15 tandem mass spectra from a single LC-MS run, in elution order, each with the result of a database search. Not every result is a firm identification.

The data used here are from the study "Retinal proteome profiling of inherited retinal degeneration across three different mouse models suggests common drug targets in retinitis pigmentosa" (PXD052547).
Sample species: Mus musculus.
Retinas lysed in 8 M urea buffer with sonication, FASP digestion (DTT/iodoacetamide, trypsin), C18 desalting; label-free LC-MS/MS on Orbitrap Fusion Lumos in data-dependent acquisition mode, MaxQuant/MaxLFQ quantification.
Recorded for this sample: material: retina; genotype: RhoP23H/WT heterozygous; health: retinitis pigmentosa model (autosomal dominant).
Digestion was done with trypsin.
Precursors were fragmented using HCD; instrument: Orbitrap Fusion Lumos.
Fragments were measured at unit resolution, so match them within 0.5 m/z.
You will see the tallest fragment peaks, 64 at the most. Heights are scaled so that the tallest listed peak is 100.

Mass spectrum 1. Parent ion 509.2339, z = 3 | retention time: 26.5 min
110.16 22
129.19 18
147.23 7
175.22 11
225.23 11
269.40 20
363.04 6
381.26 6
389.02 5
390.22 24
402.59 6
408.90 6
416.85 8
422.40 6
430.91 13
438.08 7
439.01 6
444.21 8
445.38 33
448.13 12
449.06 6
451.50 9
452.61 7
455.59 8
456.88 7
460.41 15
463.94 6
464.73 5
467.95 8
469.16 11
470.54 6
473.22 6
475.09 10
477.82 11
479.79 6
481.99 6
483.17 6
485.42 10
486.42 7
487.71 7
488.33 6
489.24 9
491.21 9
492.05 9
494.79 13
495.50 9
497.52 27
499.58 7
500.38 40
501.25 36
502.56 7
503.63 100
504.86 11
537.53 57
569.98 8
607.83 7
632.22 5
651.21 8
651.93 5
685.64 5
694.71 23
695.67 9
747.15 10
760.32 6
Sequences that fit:
1) HSYEN(+0.98)DGGQPHKR (90%)
Annotation: y1 175.22; y4 537.53; y4++ 269.40; y7++ 390.22; y8++ 448.13; y10++ 569.98; y12++ 694.71; b2 225.23; b5 632.22; b9++ 495.50; b12+++ 451.50; precursor-H2O+++ 503.63; imm H 110.16

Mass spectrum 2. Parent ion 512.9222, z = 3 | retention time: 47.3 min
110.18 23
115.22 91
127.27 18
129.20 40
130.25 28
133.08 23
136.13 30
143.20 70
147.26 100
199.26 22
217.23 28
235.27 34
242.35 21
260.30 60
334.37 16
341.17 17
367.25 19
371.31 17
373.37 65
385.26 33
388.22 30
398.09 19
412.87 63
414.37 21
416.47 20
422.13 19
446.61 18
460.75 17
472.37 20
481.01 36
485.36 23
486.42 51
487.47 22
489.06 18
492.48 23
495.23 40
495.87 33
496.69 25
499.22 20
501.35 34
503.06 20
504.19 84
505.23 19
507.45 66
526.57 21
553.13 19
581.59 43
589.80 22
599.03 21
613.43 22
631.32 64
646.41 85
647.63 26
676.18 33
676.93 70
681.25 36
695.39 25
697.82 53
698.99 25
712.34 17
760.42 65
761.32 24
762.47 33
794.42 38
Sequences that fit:
1) AASEK(+43.01)SC(+57.02)NC(+57.02)LLLK (90%)
Annotation: y1 147.26; y2 260.30; y3 373.37; y4 486.42; y5 646.41; y6 760.42; y7++ 460.75; y8++ 504.19; y9++ 589.80; y11++ 697.82; b2 143.20; b8++ 446.61; b9++ 526.57; y1-H2O 129.20; a2 115.22; y4 isotope 487.47; y6 isotope 761.32

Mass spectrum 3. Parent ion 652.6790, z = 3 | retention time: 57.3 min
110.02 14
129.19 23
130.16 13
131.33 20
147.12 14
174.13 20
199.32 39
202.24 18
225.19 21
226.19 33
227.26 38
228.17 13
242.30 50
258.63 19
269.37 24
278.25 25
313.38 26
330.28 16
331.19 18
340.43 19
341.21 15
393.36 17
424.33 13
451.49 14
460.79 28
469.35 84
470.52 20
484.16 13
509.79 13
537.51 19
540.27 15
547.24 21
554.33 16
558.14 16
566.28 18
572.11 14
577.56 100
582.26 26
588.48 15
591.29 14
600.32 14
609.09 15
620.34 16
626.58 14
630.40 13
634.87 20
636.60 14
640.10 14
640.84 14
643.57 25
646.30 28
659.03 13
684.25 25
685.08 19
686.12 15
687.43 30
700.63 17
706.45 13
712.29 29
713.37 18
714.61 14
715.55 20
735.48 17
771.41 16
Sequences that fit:
1) KVPEQPPELPQLDSQHL as its M+1 isotope (90%)
Annotation: y3++ 199.32; y4 484.16; y6 712.29; y8++ 469.35; y12++ 687.43; b5 582.26; b9++ 509.79; imm H 110.02

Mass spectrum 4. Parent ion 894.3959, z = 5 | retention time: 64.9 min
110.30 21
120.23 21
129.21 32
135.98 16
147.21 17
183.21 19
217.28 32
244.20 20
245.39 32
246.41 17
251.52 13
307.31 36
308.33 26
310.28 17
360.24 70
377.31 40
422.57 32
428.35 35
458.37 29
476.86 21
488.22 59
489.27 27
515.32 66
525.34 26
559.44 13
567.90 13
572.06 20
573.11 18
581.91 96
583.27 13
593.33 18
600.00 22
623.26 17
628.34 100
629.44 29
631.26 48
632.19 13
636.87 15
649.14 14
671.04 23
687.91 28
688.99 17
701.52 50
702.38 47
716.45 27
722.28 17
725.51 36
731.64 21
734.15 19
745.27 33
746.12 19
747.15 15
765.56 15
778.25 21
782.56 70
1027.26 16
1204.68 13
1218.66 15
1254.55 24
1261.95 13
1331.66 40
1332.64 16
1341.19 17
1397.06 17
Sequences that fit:
1) GVSLSN(+0.98)HHFYEESKPFTC(+57.02)LDGTATIPFDQVNDDYC(+57.02)DC(+57.02)K (50%)
2) GVSLSNHHFYEESKPFTC(+57.02)LDGTATIPFDQVNDDYC(+57.02)DC(+57.02)K as its M+1 isotope (20%)
3) something else (30%)
Annotation (best match): y1 147.21; y2 307.31; y5 745.27; y7++ 488.22; y11++ 716.45; b3 244.20; b6 559.44; b11++ 636.87; b12++ 701.52; b25++ 1397.06; b24-H2O++ 1331.66; a2 or y1-H2O 129.21; imm H 110.30; imm F 120.23; imm Y 135.98; y5 isotope 746.12

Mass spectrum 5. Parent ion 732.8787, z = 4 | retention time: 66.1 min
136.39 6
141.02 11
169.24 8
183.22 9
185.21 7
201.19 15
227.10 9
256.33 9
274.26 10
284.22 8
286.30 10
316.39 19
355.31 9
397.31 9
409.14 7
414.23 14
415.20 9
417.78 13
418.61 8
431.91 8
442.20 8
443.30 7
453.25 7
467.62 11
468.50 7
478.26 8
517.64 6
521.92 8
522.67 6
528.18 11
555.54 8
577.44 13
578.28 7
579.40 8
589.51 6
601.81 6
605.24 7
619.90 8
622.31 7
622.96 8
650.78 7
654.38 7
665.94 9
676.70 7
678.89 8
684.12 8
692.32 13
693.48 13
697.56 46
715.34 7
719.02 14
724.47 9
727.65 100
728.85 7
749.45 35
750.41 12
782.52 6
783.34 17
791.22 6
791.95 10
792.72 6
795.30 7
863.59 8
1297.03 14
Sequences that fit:
1) AVVHAVDGIAEN(+0.98)GIQPLSSSEVDELIHK (55%)
2) AVVHAVDGIAENGIQ(+0.98)PLSSSEVDELIHK (10%)
3) something else (35%)
Annotation (best match): y2 284.22; y3 397.31; y12++ 678.89; y14+++ 528.18; b5 478.26; b6 577.44; b7 692.32; b8 749.45; b9++ 431.91; b10++ 467.62; b12++ 589.51; y14-H2O++ 782.52; y20+++ or y13++ 727.65; b8 isotope 750.41

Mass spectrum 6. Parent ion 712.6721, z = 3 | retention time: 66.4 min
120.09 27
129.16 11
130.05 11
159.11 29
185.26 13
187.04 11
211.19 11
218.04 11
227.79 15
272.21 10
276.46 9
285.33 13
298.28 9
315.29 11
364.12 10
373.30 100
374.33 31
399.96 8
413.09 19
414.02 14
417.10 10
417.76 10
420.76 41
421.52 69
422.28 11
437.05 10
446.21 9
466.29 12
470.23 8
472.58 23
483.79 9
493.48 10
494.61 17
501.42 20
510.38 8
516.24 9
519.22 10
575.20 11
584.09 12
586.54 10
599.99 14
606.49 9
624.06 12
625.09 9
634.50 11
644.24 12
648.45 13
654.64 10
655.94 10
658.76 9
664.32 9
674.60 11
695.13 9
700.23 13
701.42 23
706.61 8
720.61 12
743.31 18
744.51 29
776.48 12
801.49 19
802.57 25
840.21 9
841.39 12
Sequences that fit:
1) FHMVDGN(+0.98)VTGEFTDLVPEK (60%)
2) something else (40%)
Annotation: y2 276.46; y3 373.30; y4 472.58; y7 801.49; b2 285.33; b14++ 776.48; b7 or y15-H2O++ 802.57; y3 isotope 374.33

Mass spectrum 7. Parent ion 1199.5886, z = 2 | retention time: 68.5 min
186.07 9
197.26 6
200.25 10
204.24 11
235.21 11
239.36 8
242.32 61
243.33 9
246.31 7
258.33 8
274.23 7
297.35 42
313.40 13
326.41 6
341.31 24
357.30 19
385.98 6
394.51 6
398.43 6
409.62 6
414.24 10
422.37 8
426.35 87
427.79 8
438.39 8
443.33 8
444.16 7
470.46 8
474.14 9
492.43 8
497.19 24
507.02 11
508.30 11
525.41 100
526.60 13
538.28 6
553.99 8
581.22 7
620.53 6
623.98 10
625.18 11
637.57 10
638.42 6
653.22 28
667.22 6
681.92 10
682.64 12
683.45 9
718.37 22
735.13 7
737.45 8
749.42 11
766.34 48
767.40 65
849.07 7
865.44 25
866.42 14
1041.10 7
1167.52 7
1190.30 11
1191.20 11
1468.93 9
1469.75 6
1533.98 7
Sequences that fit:
1) GAIVPAQ(+0.98)EVPPPTVPM(+15.99)DYSWAR (40%)
2) something else (60%)
Annotation: y2 246.31; y12++ 718.37; b3 242.32; b4 341.31; b5 438.39; b8 767.40; y3-H2O 414.24; b7-H2O 620.53; b8-H2O 749.42; a4 313.40

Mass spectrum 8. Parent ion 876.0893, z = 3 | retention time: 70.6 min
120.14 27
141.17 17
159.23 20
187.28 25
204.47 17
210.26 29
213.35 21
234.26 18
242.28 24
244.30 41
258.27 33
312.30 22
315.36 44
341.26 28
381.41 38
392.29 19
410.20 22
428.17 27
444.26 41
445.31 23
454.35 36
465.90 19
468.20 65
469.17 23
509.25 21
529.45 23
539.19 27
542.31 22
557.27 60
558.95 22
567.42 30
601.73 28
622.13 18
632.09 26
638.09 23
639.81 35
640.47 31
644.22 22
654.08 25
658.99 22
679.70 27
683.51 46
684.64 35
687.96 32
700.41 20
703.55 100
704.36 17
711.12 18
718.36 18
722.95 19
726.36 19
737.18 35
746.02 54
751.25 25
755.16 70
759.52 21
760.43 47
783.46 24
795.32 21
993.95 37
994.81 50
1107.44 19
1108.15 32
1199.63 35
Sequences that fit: no reliable match

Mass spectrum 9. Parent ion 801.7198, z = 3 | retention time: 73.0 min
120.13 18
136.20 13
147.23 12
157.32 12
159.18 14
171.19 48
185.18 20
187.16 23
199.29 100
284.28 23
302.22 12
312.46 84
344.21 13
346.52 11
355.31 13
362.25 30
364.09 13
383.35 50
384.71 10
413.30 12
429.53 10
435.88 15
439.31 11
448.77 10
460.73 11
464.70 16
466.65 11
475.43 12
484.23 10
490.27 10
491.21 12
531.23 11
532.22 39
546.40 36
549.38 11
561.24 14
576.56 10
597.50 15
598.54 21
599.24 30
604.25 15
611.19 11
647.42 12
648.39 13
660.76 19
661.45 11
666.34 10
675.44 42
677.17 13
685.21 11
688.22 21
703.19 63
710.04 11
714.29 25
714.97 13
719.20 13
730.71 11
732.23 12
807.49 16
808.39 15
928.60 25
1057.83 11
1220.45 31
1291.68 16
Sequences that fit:
1) SVDETTQAM(+15.99)AFDGIIFQGQSLK as its M+1 isotope (60%)
2) SVDETTQAM(+15.99)AFDGIIFQ(+0.98)GQSLK (20%)
3) something else (20%)
Annotation (best match): y1 147.23; y4 475.43; y7 807.49; y12++ 677.17; b2 187.16; b3 302.22; b5 532.22; b11++ 599.24; b13++ 685.21; b4-H2O 413.30; a2 159.18; imm F 120.13

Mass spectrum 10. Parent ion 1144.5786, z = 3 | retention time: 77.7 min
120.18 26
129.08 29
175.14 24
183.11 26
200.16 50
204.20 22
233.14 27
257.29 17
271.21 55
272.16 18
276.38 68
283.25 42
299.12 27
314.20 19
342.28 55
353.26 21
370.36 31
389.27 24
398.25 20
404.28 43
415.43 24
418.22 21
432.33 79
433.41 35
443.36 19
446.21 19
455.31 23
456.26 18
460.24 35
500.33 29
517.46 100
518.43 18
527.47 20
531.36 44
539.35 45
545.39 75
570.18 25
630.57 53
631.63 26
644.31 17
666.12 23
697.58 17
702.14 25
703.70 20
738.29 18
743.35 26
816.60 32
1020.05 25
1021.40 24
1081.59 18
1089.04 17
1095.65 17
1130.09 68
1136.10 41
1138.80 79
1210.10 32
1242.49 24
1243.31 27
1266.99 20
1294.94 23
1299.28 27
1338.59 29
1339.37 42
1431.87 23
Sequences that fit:
1) AQAALDSVSGLEQGHTQ(+0.98)YLASSEDASALVAALTR (50%)
2) AQAALDSVSGLEQGHTQYLASSEDASALVAALTR as its M+1 isotope (20%)
3) AQAALDSVSGLEQ(+0.98)GHTQYLASSEDASALVAALTR (10%)
4) something else (20%)
Annotation (best match): y1 175.14; y2 276.38; y3 389.27; y4 460.24; y5 531.36; y6 630.57; y21++ 1081.59; y23++ 1210.10; y24++ 1266.99; y26++ 1338.59; y28++ 1431.87; b2 200.16; b3 271.21; b4 342.28; b5 455.31; b20++ 1021.40; y4-NH3 443.36; b2-NH3 183.11; a4 314.20; precursor-H2O+++ 1138.80; y6 isotope 631.63

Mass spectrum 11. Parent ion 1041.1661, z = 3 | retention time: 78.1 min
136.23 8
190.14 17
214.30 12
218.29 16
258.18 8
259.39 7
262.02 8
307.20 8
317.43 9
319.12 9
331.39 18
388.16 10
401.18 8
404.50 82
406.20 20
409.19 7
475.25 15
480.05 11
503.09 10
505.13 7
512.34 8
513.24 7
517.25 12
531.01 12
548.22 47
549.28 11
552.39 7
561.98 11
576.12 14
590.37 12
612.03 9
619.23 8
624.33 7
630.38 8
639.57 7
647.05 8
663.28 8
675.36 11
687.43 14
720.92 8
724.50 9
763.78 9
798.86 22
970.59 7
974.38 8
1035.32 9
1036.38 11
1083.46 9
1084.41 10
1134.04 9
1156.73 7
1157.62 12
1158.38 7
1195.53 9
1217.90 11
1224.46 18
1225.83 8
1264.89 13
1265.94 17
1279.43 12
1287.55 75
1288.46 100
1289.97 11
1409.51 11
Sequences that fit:
1) GC(+57.02)SNEPYFGSLTALVC(+57.02)Q(+0.98)HSITPLALPC(+57.02)K (55%)
2) GC(+57.02)SNEPYFGSLTALVC(+57.02)QHSITPLALPC(+57.02)K as its M+1 isotope (15%)
3) something else (30%)
Annotation (best match): y2 307.20; y3 404.50; y4 517.25; y11++ 619.23; y13++ 763.78; y18+++ 675.36; y20++ 1084.41; y21++ 1157.62; y23++ 1287.55; y25++ 1409.51; b2 218.29; b5 548.22; b4-H2O 401.18; a2 190.14; y7 or b15++ 798.86; precursor-H2O+++ 1035.32; imm Y 136.23; b5 isotope 549.28

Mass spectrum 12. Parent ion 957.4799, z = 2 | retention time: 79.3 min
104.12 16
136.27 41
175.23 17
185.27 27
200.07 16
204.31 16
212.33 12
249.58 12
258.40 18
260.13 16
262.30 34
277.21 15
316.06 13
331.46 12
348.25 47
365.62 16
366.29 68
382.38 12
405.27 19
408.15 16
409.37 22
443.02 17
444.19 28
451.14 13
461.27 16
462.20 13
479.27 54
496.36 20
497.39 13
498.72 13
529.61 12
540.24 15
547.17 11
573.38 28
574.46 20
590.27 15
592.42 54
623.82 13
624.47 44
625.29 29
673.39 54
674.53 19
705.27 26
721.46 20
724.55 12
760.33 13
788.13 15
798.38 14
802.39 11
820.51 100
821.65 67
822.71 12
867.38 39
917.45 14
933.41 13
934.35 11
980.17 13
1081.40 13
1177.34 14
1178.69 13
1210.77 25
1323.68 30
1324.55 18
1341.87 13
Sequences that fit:
1) LAMQEFM(+15.99)ILPVGASSFR as its M+1 isotope (55%)
2) LAM(+15.99)Q(+0.98)EFMILPVGASSFR (5%)
3) something else (40%)
Annotation (best match): y1 175.23; y3 409.37; y4 496.36; y6 624.47; y8 820.51; b2 185.27; b4 444.19; b5 573.38; b7 867.38; imm M 104.12; y8 isotope 821.65

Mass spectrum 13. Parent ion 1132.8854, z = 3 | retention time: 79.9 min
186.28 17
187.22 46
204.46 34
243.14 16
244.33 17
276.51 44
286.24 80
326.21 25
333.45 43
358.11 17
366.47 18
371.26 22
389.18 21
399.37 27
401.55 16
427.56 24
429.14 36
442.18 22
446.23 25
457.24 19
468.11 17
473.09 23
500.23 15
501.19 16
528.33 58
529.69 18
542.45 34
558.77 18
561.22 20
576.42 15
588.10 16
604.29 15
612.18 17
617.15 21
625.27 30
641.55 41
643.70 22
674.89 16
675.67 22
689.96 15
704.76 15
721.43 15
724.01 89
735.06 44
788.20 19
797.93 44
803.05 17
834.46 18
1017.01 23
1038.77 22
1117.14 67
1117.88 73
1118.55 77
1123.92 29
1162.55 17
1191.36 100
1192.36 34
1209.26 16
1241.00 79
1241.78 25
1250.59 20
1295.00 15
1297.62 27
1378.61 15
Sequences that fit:
1) DAVLEDC(+57.02)LVM(+15.99)PDSEIVFPLDMGVVGHVAHSK as its M+1 isotope (99%)
Annotation: y3 371.26; y3++ 186.28; y4 442.18; y8 834.46; y13++ 675.67; y14++ 724.01; y19+++ 674.89; y21++ 1117.88; y22++ 1191.36; y23++ 1241.00; y24++ 1297.62; b2 187.22; b3 286.24; b4 399.37; b5 528.33; b10 1162.55; b6-H2O 625.27

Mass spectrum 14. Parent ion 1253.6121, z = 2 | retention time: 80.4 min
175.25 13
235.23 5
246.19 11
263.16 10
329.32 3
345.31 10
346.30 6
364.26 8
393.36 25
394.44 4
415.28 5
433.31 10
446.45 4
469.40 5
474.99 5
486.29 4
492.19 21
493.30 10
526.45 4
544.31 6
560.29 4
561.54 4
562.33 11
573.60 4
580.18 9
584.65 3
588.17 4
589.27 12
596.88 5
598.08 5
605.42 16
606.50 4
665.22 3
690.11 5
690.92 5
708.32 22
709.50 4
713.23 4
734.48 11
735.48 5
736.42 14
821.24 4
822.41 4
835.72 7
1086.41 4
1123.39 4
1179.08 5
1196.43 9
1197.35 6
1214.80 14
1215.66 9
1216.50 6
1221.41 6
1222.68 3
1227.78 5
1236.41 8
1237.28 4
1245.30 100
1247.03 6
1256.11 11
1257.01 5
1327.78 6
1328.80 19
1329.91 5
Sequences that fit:
1) DFTSEQIDEILQNHTEIVFAR as its M+1 isotope (65%)
2) DFTSEQIDEILQ(+0.98)NHTEIVFAR (10%)
3) something else (25%)
Annotation (best match): y1 175.25; y2 246.19; y3 393.36; y4 492.19; y5 605.42; y6 734.48; y7 835.72; y10 1214.80; y11 1327.78; b2 263.16; b3 364.26; b5 580.18; b6 708.32; b7 821.24; b4-H2O 433.31; b5-H2O 562.33; a2 235.23; y3 isotope 394.44; y5 isotope 606.50; b6 isotope 709.50; y6 isotope 735.48; y10 isotope 1215.66

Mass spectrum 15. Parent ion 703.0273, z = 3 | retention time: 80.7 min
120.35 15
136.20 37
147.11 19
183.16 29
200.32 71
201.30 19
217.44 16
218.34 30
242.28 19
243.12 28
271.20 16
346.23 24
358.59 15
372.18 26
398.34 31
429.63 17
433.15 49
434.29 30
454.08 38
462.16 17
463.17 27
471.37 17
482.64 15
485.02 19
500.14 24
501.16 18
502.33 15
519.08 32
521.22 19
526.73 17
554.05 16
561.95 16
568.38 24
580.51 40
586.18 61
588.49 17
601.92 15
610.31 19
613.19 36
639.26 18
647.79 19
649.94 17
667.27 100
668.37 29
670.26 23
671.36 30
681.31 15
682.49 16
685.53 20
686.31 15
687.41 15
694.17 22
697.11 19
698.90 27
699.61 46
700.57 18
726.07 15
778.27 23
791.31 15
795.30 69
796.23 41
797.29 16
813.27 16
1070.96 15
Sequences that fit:
1) AQASEVLLEELQQSFSQAK as its M+1 isotope (90%)
Annotation: y1 147.11; y3 346.23; y4 433.15; y5 580.51; y6 667.27; y7 795.30; y7++ 398.34; y9++ 519.08; b3 271.20; b3++ 136.20; b6 586.18; b9++ 471.37; y7-NH3 778.27; b7-H2O 681.31; a3 243.12; a7 671.36; b2 or y2-H2O 200.32; y8++ or b9-H2O++ 462.16; y6 isotope 668.37; y7 isotope 796.23